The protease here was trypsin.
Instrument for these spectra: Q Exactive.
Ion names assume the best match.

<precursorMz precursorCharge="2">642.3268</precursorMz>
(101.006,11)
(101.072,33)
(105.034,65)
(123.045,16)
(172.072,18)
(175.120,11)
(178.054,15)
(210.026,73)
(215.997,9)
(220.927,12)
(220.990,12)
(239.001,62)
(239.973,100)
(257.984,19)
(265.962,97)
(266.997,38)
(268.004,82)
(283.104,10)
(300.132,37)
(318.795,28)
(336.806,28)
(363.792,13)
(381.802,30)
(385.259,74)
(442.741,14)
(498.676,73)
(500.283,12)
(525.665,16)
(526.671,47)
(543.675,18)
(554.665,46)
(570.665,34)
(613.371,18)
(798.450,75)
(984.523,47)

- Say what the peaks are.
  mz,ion
175.120,y1 +R
385.259,y3 +PL
500.283,y4 +D
613.371,y5 +L
798.450,y7 +GQ
984.523,y8 +W
172.072,b2 +GN
300.132,b3 +Q
283.104,b3-NH3
101.072,imm Q

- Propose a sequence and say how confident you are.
  1) GNQWGQLDPLR | 99%

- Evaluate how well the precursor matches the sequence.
  The calculated m/z is 642.3282, so the error is -2.2 ppm.

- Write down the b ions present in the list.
  b2 and b3.